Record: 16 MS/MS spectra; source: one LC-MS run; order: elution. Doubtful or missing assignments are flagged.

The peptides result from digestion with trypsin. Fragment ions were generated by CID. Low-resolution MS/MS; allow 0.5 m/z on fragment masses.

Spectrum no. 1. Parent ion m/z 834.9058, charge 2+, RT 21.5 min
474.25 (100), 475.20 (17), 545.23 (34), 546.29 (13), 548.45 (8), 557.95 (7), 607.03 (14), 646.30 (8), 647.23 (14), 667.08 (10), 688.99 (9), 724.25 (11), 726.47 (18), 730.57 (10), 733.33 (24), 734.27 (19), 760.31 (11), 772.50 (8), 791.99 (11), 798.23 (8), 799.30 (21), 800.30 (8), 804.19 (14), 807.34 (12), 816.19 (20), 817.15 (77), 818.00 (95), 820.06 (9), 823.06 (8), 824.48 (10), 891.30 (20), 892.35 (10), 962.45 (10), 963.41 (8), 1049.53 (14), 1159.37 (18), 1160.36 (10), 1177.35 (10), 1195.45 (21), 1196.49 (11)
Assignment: LSSSSSASASASTAPTTR (prob. 90%)
Annotation: y4 (474.25); y4 13C (475.20); y5 (545.23); y5 13C (546.29); y6 (646.30); y7 (733.33); b9-H2O (760.31); y9 (891.30); y9 13C (892.35); y10 (962.45); y11 (1049.53); b14 (1195.45); b14 13C (1196.49)

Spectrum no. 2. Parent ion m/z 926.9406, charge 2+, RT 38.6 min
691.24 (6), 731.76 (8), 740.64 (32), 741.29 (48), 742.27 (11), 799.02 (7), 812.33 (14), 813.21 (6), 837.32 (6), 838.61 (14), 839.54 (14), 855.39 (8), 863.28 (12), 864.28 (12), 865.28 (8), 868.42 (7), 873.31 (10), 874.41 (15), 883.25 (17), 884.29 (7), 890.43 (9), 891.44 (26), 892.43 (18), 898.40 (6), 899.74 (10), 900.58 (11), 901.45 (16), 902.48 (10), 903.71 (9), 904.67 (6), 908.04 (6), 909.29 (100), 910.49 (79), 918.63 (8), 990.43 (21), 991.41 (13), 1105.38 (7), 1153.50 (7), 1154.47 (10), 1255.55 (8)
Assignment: SGLDPETYGNQNSTITR (prob. 90%)
Annotation: y6 (691.24); y13^2 (741.29); b8 (863.28); y9 (990.43); y9 13C (991.41); y10 (1153.50)

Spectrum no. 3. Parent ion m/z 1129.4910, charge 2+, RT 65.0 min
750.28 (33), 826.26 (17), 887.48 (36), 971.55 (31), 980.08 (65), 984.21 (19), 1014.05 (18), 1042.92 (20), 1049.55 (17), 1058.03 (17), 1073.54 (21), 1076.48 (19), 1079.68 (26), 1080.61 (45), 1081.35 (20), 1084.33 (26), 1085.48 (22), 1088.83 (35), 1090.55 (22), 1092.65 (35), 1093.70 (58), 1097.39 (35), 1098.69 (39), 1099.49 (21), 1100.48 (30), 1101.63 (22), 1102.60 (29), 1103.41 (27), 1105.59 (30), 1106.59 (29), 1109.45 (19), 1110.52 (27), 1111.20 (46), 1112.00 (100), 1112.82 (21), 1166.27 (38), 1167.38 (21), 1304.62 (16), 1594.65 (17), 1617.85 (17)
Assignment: IWC[+57.0215]FGPETTGPNM[+15.9949]VVDMC[+57.0215]K (prob. 70%); IWC[+57.0215]FGPETTGPNMVVDM[+15.9949]C[+57.0215]K (prob. 20%)
Annotation (best match): y15^2 (826.26); y17^2 (980.08); b9 (1092.65); y9 (1109.45); y10 (1166.27); y10 13C (1167.38); y14 (1594.65)

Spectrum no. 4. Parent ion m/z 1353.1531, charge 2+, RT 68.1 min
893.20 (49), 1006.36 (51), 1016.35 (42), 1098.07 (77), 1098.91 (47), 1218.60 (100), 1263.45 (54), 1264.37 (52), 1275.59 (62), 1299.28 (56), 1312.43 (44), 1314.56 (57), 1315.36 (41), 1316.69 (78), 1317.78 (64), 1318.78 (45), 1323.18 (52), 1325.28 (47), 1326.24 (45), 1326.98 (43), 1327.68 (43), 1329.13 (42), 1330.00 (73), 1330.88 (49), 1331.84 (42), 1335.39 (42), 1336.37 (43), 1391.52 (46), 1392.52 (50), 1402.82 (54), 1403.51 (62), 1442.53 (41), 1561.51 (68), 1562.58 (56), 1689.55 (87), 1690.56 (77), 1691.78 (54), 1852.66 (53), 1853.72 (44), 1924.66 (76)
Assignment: GVNPDEAVAYGAAVQGSILSGEGGEETK (prob. 90%)
Annotation: y9 (893.20); y10 (1006.36); b10 (1016.35); y13 (1263.45); y13 13C (1264.37); b14 (1314.56); b14 13C (1315.36); y14 (1391.52); y14 13C (1392.52); b15 (1442.53); y16 (1561.51); y16 13C (1562.58); y18 (1689.55); y18 13C (1690.56); y19 (1852.66); y19 13C (1853.72)

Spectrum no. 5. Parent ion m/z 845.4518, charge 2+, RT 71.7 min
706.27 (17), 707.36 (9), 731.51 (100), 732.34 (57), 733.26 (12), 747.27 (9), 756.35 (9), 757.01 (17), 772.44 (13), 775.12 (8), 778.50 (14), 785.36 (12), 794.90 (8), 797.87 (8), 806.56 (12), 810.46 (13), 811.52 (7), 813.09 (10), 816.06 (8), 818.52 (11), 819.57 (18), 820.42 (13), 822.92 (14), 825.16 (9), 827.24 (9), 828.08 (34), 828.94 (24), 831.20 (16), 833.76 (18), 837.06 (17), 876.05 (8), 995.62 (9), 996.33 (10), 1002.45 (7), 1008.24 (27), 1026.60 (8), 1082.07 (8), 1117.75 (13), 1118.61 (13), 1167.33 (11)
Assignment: MVDIPLSNIPEAVYK with an M+1 precursor (prob. 45%); LNSELLSNLGNFVNR (prob. 10%)
Annotation (best match): y6 (706.27); y6 13C (707.36); b7 (756.35); y7 (819.57); y9-H2O (1002.45)

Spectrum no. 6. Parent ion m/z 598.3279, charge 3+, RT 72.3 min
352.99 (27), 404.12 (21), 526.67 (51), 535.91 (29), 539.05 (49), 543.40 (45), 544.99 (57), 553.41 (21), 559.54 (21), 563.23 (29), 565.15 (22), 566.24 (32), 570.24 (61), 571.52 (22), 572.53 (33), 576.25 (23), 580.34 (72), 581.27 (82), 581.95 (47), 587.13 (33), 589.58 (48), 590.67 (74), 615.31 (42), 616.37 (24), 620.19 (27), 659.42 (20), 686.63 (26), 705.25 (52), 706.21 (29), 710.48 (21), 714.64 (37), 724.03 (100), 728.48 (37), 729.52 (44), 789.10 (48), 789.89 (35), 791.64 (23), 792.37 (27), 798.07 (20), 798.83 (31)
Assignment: VVIFGVPGAFTPTC[+57.0215]SLK (prob. 90%)
Annotation: b11-H2O^2 (535.91); b11^2 (544.99); b6 (615.31); y6 (705.25); y6 13C (706.21); b14^2 (724.03); y15^2 (798.07)

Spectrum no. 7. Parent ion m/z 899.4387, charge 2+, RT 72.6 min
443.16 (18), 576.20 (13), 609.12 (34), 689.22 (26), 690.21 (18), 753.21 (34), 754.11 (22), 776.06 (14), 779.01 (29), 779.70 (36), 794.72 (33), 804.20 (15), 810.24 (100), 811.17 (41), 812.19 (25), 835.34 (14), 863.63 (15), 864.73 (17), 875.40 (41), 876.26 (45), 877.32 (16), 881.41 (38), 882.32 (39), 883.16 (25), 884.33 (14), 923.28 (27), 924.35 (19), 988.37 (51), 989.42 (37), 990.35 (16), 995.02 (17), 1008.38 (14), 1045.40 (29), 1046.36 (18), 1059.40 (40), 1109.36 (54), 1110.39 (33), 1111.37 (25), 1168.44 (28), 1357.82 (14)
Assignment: VIAEYIWIGGSGMDMR (prob. 90%)
Annotation: b5 (576.20); y5 (609.12); b6 (689.22); y7 (753.21); y8 (810.24); y8 13C (811.17); b7 (875.40); y9 (923.28); y9 13C (924.35); b8 (988.37); b8 13C (989.42); b9 (1045.40); b9 13C (1046.36); y10 (1109.36); y10 13C (1110.39)

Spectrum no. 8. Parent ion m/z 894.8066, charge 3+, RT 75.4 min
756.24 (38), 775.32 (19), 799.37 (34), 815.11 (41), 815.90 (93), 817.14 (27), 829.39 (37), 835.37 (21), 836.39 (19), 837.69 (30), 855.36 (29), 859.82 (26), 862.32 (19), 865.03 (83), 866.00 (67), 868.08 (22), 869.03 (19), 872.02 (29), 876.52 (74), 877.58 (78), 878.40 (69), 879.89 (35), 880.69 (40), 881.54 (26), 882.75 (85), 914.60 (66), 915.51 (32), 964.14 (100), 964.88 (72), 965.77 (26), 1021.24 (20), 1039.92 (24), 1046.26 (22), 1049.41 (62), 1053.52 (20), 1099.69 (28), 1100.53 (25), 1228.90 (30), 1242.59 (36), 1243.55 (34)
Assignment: LLEETGIVVVPGSGFGQVPGTWHFR (prob. 90%)
Annotation: b7 (756.24); y15^2 (815.90); b8 (855.36); y16^2 (865.03); y17^2 (914.60); y18^2 (964.14); y20^2 (1049.41); b10 (1053.52); y21^2 (1099.69); y23^2 (1228.90)

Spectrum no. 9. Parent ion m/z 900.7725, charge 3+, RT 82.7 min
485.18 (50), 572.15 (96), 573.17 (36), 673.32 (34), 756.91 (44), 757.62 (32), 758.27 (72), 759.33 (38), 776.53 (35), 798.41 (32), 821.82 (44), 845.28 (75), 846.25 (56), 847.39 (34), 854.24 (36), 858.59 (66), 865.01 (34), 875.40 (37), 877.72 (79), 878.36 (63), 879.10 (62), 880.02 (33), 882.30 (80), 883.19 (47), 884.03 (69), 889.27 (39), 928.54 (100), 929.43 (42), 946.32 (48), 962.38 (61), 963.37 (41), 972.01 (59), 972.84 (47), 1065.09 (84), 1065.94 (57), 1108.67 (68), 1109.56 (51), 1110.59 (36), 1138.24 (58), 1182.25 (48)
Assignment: DYKEPPPAPLFEAGELTSWSFYR (prob. 90%)
Annotation: y3 (485.18); y4 (572.15); y4 13C (573.17); b14^2 (756.91); y5 (758.27); y5 13C (759.33); b15^2 (821.82); y6 (845.28); b16^2 (877.72); b17^2 (928.54); y7 (946.32); b18^2 (972.01); b19^2 (1065.09); b20^2 (1108.67); b21^2 (1182.25)

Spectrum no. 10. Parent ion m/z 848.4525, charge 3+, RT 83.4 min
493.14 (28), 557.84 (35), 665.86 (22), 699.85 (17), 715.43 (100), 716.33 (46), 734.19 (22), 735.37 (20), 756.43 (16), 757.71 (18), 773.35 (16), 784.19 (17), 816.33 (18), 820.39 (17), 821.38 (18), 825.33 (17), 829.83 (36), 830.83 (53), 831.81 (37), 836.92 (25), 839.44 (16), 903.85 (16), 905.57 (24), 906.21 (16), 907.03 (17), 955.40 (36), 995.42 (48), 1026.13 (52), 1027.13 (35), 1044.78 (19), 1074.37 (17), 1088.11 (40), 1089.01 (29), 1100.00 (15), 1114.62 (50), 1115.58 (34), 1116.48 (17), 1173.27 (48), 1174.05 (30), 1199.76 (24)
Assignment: DSGFFGGHGIVGAQVPLGIGLAFAQK (prob. 90%)
Annotation: y4 (493.14); y11^2 (557.84); b14^2 (665.86); b15^2 (715.43); y7 (734.19); b17^2 (820.39); b19^2 (905.57); y21^2 (995.42); b22^2 (1026.13); b11 (1074.37); b23^2 (1100.00); y11 (1114.62); y11 13C (1115.58)

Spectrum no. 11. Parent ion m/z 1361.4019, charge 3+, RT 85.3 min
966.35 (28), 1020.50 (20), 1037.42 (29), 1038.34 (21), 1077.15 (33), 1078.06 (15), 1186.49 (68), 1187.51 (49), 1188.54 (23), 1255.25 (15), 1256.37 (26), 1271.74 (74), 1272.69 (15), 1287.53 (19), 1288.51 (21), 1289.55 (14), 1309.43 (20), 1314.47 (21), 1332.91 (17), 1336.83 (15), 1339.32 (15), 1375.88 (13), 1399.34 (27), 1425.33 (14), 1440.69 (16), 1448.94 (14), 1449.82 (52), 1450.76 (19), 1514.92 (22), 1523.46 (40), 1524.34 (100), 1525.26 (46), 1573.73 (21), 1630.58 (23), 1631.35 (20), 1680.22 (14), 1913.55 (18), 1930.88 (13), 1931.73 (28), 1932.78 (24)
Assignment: TGLPVEQVNVPVVGGHAGITILPLFSQATPAANLSEEDIK (prob. 60%)
Annotation: b10-NH3 or b21^2 (1020.50); b10 (1037.42); b10 13C (1038.34); y11 (1186.49); y11 13C (1187.51); b25^2 (1255.25); y12 (1287.53); y27^2 (1375.88); y28^2 (1425.33); b29^2 (1448.94); y30^2 (1523.46); b31-NH3^2 or b31-H2O^2 (1524.34); y15 (1573.73); y18 (1930.88)

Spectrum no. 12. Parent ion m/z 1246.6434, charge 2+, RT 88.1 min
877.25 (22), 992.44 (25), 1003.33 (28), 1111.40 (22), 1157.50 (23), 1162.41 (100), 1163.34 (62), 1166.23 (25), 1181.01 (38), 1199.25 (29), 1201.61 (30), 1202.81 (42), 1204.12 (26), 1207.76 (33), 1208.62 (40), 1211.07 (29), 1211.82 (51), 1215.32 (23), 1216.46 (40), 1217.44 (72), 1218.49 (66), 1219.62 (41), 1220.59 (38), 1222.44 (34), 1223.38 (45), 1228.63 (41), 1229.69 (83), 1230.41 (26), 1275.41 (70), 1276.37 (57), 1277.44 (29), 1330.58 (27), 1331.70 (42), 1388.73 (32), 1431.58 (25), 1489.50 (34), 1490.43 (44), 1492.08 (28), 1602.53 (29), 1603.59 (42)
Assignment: YKELQDIITILGLDELSEEDR (prob. 90%)
Annotation: y7 (877.25); y8 (992.44); b8 (1003.33); y10 (1162.41); y10 13C (1163.34); b10 (1217.44); b10 13C (1218.49); y11 (1275.41); y11 13C (1276.37); b11 (1330.58); y12 (1388.73); y13 (1489.50); y14 (1602.53)

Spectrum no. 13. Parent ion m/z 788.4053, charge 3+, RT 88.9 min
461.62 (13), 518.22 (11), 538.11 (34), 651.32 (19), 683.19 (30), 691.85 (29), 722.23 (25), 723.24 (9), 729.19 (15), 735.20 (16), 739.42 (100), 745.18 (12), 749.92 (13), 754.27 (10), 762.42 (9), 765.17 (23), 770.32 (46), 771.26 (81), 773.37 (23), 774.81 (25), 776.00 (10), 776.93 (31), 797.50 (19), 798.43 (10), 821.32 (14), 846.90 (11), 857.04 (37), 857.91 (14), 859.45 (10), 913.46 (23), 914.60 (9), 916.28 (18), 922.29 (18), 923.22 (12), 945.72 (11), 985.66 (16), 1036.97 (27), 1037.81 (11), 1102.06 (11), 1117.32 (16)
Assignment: LQPFGQVPAFQDEAIALFESR (prob. 90%)
Annotation: y9^2 (518.22); y4 (538.11); y5 (651.32); y6 (722.23); y6 13C (723.24); b13^2 (729.19); b14^2 (765.17); b7 (770.32); y14^2 (797.50); b15^2 (821.32); y15^2 (846.90); b16^2 (857.04); b17^2 (913.46)

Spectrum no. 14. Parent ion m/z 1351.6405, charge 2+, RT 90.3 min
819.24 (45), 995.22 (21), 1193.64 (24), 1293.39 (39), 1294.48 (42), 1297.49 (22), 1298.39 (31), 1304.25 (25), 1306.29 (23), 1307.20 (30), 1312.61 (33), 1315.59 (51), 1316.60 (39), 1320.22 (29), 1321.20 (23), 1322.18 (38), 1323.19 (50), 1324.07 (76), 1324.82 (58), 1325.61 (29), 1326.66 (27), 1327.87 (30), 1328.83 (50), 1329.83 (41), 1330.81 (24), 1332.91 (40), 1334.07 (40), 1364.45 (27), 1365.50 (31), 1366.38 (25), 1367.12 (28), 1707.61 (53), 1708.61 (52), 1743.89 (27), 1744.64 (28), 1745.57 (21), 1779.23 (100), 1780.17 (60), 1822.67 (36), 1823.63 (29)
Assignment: EFVDYLIDPFVAGTSGGDPESLSMR (prob. 60%)
Annotation: y7 (819.24); b8 (995.22); y13 (1293.39); y14 (1364.45); y17 (1707.61); y17 13C (1708.61); y18 (1822.67); y18 13C (1823.63)

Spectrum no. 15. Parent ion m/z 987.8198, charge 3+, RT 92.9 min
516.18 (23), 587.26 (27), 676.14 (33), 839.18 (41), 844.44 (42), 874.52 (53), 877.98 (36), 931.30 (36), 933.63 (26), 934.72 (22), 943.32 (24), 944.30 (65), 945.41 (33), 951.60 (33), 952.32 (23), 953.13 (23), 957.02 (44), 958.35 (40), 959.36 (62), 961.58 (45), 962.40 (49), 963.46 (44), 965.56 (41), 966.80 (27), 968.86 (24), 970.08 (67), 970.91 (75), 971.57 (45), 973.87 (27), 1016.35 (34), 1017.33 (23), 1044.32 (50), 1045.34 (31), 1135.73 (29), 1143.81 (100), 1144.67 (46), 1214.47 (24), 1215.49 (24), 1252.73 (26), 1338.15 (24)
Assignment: SGAEISMPGMMDTVLNLGLNDEVAGGLAAK (prob. 90%)
Annotation: y6 (516.18); y7 (587.26); b7 (676.14); b17^2 (874.52); y18^2 (877.98); b10-H2O (943.32); b19^2 (959.36); b20^2 (1016.35); y11 (1044.32); y11 13C (1045.34); y23^2 (1143.81); y13 (1214.47); y25^2 (1252.73)

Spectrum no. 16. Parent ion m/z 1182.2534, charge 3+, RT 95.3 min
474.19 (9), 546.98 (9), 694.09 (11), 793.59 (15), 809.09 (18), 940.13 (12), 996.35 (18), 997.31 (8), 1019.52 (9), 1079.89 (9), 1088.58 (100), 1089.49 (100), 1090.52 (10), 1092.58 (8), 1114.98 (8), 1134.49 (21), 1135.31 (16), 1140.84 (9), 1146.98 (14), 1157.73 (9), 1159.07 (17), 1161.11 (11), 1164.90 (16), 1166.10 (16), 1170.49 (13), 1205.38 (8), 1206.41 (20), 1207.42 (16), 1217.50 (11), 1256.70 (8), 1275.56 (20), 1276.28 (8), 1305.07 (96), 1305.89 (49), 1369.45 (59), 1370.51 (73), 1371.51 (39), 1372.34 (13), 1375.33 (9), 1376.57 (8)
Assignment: VAGGPLGEVTDPLYPGSSFDPLGLADDPEAFAELK (prob. 60%)
Annotation: y15^2 (793.59); b11 (996.35); b11 13C (997.31); y9 (1019.52); y21^2 (1088.58); y10 (1134.49); y10 13C (1135.31); b24^2 or y22^2 (1170.49); y11 (1205.38); b13 (1206.41); b13 13C (1207.42); y23-H2O^2 (1217.50); y24^2 (1275.56); b28^2 or b14 (1369.45); y13 (1375.33)